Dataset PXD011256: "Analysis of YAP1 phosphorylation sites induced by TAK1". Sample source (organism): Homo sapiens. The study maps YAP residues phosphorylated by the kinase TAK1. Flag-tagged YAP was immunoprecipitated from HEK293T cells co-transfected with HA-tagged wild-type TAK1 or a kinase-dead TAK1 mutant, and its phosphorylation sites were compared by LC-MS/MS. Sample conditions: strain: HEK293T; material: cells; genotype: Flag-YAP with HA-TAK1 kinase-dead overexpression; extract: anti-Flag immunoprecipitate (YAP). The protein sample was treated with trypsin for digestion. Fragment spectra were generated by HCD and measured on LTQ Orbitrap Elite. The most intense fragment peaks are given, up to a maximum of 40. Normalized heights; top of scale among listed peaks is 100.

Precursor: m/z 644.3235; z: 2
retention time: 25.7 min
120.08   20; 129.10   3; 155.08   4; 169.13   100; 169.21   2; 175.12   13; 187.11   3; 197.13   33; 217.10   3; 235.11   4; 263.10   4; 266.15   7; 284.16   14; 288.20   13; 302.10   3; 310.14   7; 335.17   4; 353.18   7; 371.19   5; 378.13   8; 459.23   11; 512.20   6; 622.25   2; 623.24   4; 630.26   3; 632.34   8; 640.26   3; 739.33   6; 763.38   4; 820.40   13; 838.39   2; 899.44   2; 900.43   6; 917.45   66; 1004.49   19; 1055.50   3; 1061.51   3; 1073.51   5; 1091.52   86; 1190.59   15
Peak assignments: 175.12 [y1 +R], 288.20 [y2 +L], 632.34 [y5 +SQE], 763.38 [y6 +M], 820.40 [y7 +G], 917.45 [y8 +P], 459.23 [y8^2], 1004.49 [y9 +S], 1091.52 [y10 +S], 1190.59 [y11 +V], 197.13 [b2 +PV], 284.16 [b3 +S], 371.19 [b4 +S], 899.44 [y8-H2O], 900.43 [y8-NH3], 1073.51 [y10-H2O], 266.15 [b3-H2O], 353.18 [b4-H2O], 169.13 [a2], 155.08 [PG internal], 187.11 [VS internal], 630.26 [PGMSQE internal]
Call: PVSSPGMSQELR (0.99)
Mods: none; Monoisotopic mass: 1286.6289 Da; Precursor error: +2.8 ppm; Matched intensity: 83%; Backbone bonds with an ion: 9 of 11; Source protein: Transcriptional coactivator YAP1 (YAP1, P46937); Location: 364-375; Neutral mass: 1286.632 Da; Specificity: one end was not made by the enzyme